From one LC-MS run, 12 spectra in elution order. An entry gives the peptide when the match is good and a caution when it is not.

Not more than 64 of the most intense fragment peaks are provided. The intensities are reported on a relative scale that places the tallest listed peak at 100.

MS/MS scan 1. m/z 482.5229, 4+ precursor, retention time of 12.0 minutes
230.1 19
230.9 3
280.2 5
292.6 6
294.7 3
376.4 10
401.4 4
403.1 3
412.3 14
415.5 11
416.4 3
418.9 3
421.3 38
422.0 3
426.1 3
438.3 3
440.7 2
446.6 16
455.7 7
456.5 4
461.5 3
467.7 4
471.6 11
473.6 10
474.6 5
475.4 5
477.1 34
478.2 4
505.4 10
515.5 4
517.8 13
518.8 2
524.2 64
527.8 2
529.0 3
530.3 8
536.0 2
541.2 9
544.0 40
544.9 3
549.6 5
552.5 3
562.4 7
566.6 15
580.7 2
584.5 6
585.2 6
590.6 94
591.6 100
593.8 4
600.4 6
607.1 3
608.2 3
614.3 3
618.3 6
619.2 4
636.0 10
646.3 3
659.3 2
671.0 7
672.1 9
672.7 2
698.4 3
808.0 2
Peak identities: y1 = 376.4, y5-H2O++ = 412.3, b3++ = 415.5, y5++ = 421.3, y7-NH3++ or y7-H2O++ = 541.2, b5++ = 544.0, y3 = 584.5
Peptide: [TMT6plex]-K[TMT6plex]LEQEQEGEK[TMT6plex], carrying a sodium ion in place of a proton (+21.982 Da) at an undetermined site - good, 90%
Measured neutral mass: 1926.062 Da

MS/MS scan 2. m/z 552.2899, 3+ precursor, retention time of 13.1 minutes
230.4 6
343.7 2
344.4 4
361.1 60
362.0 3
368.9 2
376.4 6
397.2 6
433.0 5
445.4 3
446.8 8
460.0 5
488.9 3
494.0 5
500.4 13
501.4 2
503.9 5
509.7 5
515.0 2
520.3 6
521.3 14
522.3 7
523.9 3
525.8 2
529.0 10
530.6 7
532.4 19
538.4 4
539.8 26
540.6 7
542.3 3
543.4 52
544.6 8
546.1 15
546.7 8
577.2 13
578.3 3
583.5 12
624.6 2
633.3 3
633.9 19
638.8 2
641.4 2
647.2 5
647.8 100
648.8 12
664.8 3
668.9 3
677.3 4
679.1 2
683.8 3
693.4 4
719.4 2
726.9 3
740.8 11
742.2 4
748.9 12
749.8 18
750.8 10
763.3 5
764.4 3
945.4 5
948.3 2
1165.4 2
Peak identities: y2 = 361.1, y2 isotope = 362.0, b6++ = 539.8, y4 = 577.2, y4 isotope = 578.3, b7++ = 583.5, b8++ = 647.8, b9++ = 740.8, y6 = 763.3, y6 isotope = 764.4
Peptide: [TMT6plex]-K[TMT6plex]GPEADSEWR + a sodium ion in place of a proton (+21.982 Da) (site open) - good, 90%
Measured neutral mass: 1653.848 Da

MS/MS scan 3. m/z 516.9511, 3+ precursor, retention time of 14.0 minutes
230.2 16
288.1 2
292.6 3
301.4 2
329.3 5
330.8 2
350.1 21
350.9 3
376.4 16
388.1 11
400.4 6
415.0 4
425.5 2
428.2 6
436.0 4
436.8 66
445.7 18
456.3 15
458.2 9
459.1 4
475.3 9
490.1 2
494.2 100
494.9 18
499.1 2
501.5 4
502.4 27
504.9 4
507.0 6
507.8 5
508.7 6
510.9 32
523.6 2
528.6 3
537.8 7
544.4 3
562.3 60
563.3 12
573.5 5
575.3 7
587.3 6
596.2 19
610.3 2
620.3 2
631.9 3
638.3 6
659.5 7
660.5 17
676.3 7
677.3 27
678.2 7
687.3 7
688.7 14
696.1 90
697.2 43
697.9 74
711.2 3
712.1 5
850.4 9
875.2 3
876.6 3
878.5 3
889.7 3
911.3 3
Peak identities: y1 = 376.4, b6++ = 436.8, y6++ = 456.3, y2-NH3 = 458.2, y2-NH3 isotope = 459.1, y2 = 475.3, b7++ = 494.2, precursor-H2O+++ = 510.9, b8++ = 537.8, y3 = 562.3, y3 isotope = 563.3, y8++ = 575.3, b9++ = 587.3, y9++ = 631.9, b4 = 638.3, y4-NH3 = 660.5, y4 = 677.3, y4 isotope = 678.2, y6 = 911.3
Peptide: [TMT6plex]-GLTHPDDSVK[TMT6plex] and a sodium ion in place of a proton (+21.982 Da), position not fixed by the fragments - good, 90%
Measured neutral mass: 1547.831 Da

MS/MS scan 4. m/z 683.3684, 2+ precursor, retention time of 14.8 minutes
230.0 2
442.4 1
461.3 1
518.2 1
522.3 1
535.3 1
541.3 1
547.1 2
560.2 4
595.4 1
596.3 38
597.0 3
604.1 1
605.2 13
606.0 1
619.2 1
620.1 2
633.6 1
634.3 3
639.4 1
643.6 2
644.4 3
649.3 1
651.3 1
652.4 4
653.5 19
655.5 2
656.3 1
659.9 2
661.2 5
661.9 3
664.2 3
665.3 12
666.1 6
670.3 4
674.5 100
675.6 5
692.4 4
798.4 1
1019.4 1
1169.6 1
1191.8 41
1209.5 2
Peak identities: b4 = 692.4, b8 = 1191.8
Peptide: [TMT6plex]-VLVEQQQDR with a sodium ion in place of a proton (+21.982 Da); the site is not settled - fair, 80%
Measured neutral mass: 1364.722 Da

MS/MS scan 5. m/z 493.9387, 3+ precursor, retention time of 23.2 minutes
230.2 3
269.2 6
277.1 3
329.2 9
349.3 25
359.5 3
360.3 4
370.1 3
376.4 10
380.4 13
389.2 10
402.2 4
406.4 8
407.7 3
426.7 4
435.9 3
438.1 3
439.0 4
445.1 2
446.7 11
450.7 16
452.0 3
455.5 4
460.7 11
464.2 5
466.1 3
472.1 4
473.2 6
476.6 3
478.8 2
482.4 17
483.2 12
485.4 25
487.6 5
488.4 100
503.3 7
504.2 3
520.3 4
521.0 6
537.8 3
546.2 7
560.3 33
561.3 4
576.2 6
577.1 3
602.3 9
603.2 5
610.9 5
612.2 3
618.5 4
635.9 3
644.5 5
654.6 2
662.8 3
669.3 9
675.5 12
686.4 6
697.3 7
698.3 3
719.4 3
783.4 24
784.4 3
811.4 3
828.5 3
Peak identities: b1 = 329.2, y6++ = 349.3, y3 = 389.2, b6++ = 460.7, y4 = 503.3, y4 isotope = 504.2, y5 = 560.3, y5 isotope = 561.3, y10++ = 576.2, b4 = 669.3, y6 = 697.3, y6 isotope = 698.3, b5 = 783.4, b5 isotope = 784.4, y7 = 811.4
Peptide: [TMT6plex]-VPGWNHGNITR - firm, 99%
Elemental formula: C63[13C]4H103N20[15N]O17
Monoisotopic mass: 1478.7945 Da
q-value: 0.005
Measured neutral mass: 1478.794 Da
Specificity: one end was not made by the enzyme
Order not shown by the fragments: P2-W4, I9-R11

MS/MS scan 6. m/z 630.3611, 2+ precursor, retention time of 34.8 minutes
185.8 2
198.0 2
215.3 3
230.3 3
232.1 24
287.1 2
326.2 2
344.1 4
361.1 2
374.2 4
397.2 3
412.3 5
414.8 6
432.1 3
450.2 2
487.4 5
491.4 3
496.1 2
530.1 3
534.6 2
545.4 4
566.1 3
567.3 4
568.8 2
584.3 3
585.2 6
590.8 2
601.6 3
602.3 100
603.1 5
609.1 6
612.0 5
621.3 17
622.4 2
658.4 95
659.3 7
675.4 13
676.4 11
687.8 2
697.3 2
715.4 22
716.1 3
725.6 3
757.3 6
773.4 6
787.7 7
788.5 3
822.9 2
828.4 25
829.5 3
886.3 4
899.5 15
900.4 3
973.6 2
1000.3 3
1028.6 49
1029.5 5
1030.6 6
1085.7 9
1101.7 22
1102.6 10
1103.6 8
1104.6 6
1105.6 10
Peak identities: y2 = 232.1, b1 = 287.1, y3-NH3 = 344.1, y3 = 361.1, b2 = 374.2, y4 = 432.1, y5 = 545.4, b4-H2O = 584.3, b4 = 602.3, precursor-H2O++ = 621.3, y6 = 658.4, y6 isotope = 659.3, b5 = 715.4, y7 = 773.4, b6 = 828.4, b6 isotope = 829.5, b7 = 899.5, b7 isotope = 900.4, y9 = 973.6, b8 = 1028.6, b8 isotope = 1029.5, b9 = 1085.7
Peptide: [TMT6plex]-GSIDILAEGR - firm, 99%
Elemental formula: C51[13C]4H95N14[15N]O18
Monoisotopic mass: 1258.7084 Da
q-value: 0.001
Measured neutral mass: 1258.708 Da
Order not shown by the fragments: none

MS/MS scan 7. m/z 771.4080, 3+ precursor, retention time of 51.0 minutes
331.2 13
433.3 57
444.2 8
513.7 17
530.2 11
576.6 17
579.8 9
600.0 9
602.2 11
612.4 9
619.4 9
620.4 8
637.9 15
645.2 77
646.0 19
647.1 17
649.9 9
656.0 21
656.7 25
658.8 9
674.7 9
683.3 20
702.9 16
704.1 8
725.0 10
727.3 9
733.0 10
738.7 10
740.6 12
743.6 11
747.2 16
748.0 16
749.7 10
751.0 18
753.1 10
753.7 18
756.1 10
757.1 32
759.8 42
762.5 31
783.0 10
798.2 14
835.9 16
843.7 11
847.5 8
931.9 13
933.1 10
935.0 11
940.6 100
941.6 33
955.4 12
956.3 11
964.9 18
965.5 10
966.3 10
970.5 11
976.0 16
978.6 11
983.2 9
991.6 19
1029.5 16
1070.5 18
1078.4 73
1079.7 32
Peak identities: nothing assigned
Peptide: no peptide assigned
Measured neutral mass: 2311.202 Da

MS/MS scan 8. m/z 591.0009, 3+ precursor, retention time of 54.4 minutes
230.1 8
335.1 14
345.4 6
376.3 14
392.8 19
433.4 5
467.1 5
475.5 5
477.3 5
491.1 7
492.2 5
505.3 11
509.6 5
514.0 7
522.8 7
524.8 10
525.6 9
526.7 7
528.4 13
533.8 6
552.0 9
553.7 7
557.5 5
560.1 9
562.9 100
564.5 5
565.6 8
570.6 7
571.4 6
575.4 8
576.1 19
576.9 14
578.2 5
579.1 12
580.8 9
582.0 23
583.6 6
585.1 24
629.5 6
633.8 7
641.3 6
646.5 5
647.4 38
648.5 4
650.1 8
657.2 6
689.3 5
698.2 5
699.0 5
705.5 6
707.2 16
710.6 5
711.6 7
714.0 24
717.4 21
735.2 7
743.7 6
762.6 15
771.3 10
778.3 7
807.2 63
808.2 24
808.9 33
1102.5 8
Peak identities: y1 = 376.3, y2 = 477.3, b7++ = 505.3, b8++ = 562.9, precursor-H2O+++ = 585.1, y4-H2O = 629.5, y4 = 647.4, y4 isotope = 648.5, y11++ = 714.0, y5 = 762.6, b5 = 771.3
Peptide: [TMT6plex]-DILVTSEDGITK[TMT6plex] with a sodium ion in place of a proton (+21.982 Da) (unlocalised) - good, 90%
Measured neutral mass: 1769.981 Da

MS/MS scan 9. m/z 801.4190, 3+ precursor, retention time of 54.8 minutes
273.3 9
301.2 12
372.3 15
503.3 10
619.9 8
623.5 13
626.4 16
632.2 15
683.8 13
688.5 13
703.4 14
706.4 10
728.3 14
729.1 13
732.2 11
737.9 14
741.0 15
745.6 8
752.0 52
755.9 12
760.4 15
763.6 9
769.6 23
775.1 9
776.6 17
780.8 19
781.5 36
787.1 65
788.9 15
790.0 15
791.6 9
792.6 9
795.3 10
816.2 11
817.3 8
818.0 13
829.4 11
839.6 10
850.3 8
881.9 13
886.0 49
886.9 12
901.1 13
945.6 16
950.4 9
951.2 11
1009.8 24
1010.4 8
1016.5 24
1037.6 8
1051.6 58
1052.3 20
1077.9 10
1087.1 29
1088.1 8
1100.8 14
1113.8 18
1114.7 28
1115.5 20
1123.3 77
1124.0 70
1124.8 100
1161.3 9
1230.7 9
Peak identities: nothing assigned
Peptide: none found
Measured neutral mass: 2401.235 Da

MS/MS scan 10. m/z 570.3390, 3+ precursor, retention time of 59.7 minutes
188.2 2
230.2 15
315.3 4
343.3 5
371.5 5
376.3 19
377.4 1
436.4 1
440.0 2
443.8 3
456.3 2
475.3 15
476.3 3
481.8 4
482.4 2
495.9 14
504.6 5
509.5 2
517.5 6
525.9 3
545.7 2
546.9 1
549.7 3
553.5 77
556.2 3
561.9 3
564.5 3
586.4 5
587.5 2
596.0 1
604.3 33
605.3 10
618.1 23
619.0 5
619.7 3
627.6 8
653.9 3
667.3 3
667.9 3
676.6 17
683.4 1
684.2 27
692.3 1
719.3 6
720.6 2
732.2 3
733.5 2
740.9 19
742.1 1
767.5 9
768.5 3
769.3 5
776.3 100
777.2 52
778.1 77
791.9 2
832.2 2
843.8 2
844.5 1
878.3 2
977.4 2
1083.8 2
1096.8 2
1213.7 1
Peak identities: a1 = 315.3, b1 = 343.3, y4++ = 371.5, y1 = 376.3, y1 isotope = 377.4, y2 = 475.3, y2 isotope = 476.3, y7++ = 545.7, b7++ = 553.5, precursor-H2O+++ = 564.5, y3-H2O = 586.4, y3-H2O isotope = 587.5, y3 = 604.3, y3 isotope = 605.3, b8++ = 618.1, y8++ = 627.6, b9++ = 667.3, y9++ = 684.2, y5 = 878.3
Peptide: [TMT6plex]-IIYIVHDEVK[TMT6plex] with a sodium ion in place of a proton (+21.982 Da); the site is not settled - good, 90%
Measured neutral mass: 1707.995 Da

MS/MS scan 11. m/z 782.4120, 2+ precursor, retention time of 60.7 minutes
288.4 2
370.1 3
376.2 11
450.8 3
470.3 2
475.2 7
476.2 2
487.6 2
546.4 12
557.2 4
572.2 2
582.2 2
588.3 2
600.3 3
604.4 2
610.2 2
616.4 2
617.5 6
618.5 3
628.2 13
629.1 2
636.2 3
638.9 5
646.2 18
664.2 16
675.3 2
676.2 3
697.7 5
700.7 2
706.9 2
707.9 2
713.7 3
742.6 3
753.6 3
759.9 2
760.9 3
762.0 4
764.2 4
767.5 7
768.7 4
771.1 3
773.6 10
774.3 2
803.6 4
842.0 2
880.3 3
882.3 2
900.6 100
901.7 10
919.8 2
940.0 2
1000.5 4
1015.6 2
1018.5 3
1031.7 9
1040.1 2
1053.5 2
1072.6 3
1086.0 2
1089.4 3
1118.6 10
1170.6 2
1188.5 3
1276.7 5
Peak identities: y1 = 376.2, y6++ = 450.8, y2 = 475.2, y2 isotope = 476.2, y3 = 546.4, y4-NH3 = 600.3, y4 = 617.5, y4 isotope = 618.5, y10++ = 638.9, b6-H2O = 646.2, b6 = 664.2, precursor-H2O++ = 773.6, y5 = 803.6, y6 = 900.6, y6 isotope = 901.7, b9-H2O = 1000.5, b9 = 1018.5, y7 = 1031.7, b10 = 1089.4, y8 = 1118.6, b11-H2O = 1170.6, b11 = 1188.5, y10 = 1276.7
Peptide: WTSASMPWAAVK[TMT6plex] - firm, 99%
Elemental formula: C70[13C]4H111N16[15N]O18S
Monoisotopic mass: 1562.8118 Da
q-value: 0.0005
Measured neutral mass: 1562.809 Da
Order not shown by the fragments: W1-T2, S3-A4

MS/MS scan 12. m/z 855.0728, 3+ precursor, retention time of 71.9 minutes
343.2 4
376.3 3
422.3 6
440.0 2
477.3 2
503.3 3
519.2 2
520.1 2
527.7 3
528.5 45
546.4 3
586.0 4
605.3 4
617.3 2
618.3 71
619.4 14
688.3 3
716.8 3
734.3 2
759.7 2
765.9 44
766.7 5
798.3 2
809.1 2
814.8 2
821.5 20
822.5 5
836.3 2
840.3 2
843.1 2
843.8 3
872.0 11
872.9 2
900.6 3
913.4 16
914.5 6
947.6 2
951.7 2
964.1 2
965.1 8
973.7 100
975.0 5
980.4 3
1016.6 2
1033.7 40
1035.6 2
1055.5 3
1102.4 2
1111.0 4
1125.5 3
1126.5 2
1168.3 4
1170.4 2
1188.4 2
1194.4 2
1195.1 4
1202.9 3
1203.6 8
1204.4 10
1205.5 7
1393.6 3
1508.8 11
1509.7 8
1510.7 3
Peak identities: b1 = 343.2, y1 = 376.3, y2 = 477.3, b2 = 503.3, y7++ = 528.5, y8++ = 586.0, y3 = 605.3, b3 = 618.3, b3 isotope = 619.4, y5 = 821.5, y5 isotope = 822.5, b12++ = 872.0, y14++ = 973.7, y7 = 1055.5, y16++ = 1111.0, y8 = 1170.4, b9 = 1393.6, b10 = 1508.8, b10 isotope = 1509.7
Peptide: [TMT6plex]-IC[Carbamidomethyl]DPYSWLEDPDSEQTK[TMT6plex] with a sodium ion in place of a proton (+21.982 Da); the site is not settled - good, 90%
Measured neutral mass: 2562.197 Da

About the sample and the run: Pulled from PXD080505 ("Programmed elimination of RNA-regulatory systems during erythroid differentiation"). Species in the dataset: Homo sapiens and Mus musculus. The sample: material: sorted blood reticulocytes; method: TMT multiplexed, SPS-MS3 with FAIMS; fraction: BPRP fraction 01. The proteins underwent trypsin digestion. Fragmentation by CID. MS2 resolution: low (0.5 m/z tolerance).